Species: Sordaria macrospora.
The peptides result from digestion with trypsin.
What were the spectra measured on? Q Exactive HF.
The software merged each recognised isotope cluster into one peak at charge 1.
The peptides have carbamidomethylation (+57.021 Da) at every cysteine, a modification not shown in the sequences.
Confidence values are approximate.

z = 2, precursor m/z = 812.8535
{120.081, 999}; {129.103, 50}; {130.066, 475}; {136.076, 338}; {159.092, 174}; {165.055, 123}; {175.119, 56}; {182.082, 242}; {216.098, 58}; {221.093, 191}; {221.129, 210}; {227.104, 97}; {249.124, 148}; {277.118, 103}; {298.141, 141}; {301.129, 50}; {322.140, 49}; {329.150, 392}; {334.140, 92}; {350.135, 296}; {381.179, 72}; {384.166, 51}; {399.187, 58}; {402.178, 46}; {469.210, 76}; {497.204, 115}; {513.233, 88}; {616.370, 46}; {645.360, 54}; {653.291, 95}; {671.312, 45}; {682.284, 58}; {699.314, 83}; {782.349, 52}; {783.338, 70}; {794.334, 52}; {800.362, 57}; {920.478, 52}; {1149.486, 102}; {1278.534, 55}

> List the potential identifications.
YGEFPEATNWTFY
Chance of being right: 0.99

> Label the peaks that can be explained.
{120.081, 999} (F immonium); {129.103, 50} (n/a); {130.066, 475} (n/a); {136.076, 338} (Y immonium); {159.092, 174} (W immonium); {165.055, 123} (n/a); {175.119, 56} (n/a); {182.082, 242} (y1); {216.098, 58} (int TN); {221.093, 191} (b2); {221.129, 210} (int TF-CO); {227.104, 97} (int PE); {249.124, 148} (int TF); {277.118, 103} (int EF); {298.141, 141} (int PEA); {301.129, 50} (int NW); {322.140, 49} (a3); {329.150, 392} (y2); {334.140, 92} (int GEF); {350.135, 296} (b3); {381.179, 72} (n/a); {384.166, 51} (int TNW-H2O); {399.187, 58} (int PEAT); {402.178, 46} (int TNW); {469.210, 76} (a4); {497.204, 115} (b4); {513.233, 88} (int PEATN); {616.370, 46} (n/a); {645.360, 54} (n/a); {653.291, 95} (n/a); {671.312, 45} (n/a); {682.284, 58} (n/a); {699.314, 83} (int PEATNW); {782.349, 52} (n/a); {783.338, 70} (n/a); {794.334, 52} (b7); {800.362, 57} (n/a); {920.478, 52} (n/a); {1149.486, 102} (n/a); {1278.534, 55} (b11-H2O)

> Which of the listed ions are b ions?
b2, b3, b4 and b7.